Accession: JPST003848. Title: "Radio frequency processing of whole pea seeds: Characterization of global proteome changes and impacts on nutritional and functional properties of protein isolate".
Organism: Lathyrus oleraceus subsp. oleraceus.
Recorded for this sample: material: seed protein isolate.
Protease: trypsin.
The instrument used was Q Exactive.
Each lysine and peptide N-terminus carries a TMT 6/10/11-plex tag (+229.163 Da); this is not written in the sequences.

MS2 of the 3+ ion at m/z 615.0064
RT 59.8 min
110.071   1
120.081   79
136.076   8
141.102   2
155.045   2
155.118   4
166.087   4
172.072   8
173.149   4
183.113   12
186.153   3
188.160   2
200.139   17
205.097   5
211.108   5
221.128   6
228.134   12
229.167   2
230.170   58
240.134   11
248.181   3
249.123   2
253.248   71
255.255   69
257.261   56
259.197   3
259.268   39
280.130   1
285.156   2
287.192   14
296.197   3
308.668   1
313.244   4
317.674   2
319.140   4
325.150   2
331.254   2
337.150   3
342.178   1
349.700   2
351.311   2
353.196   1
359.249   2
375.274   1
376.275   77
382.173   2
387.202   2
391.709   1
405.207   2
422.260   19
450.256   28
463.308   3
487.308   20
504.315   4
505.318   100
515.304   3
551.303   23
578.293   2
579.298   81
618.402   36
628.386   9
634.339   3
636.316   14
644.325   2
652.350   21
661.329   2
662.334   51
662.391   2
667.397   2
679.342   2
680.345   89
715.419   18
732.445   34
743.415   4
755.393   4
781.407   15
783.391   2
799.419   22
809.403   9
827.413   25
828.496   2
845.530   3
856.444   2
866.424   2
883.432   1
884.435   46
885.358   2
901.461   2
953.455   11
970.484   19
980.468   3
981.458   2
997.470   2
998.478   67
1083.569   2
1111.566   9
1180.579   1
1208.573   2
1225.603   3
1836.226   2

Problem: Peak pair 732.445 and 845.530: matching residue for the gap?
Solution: The gap equals 113.085 and corresponds to leucine or isoleucine (L/I), which has a residue mass of 113.084.

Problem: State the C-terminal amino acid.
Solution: K, lysine.

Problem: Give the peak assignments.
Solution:
| m/z | ion |
|---|---|
| 376.275 | y1 |
| 505.318 | y2 |
| 618.402 | y3 |
| 732.445 | y4 |
| 845.530 | y5 |
| 287.192 | b1 |
| 450.256 | b2 |
| 579.298 | b3 |
| 680.345 | b4 |
| 827.413 | b5 |
| 884.435 | b6 |
| 998.478 | b7 |
| 1111.566 | b8 |
| 1225.603 | b9 |
| 359.249 | y1-NH3 |
| 487.308 | y2-H2O |
| 715.419 | y4-NH3 |
| 828.496 | y5-NH3 |
| 662.334 | b4-H2O |
| 809.403 | b5-H2O |
| 866.424 | b6-H2O |
| 980.468 | b7-H2O |
| 981.458 | b7-NH3 |
| 1208.573 | b9-NH3 |
| 259.197 | a1 |
| 422.260 | a2 |
| 551.303 | a3 |
| 652.350 | a4 |
| 799.419 | a5 |
| 856.444 | a6 |
| 970.484 | a7 |
| 1083.569 | a8 |
| 172.072 | internal GN |
| 200.139 | internal NL-CO |
| 205.097 | internal FG |
| 221.128 | internal TF-CO |
| 228.134 | internal NL |
| 249.123 | internal TF |
| 285.156 | internal GNL |
| 319.140 | internal FGN |
| 342.178 | internal NLN |
| 120.081 | imm(F) |
| 136.076 | imm(Y) |
| 230.170 | whole tag |

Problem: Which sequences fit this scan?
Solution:
1) GYETFGNLNIEK (0.85)
2) GYETFGNINIEK (0.15)
Mass alone cannot separate the I and L versions.

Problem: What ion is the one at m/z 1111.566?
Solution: The ion at m/z 1111.566 is b8, corresponding to the first 8 residues (GYETFGNL), charge 1+.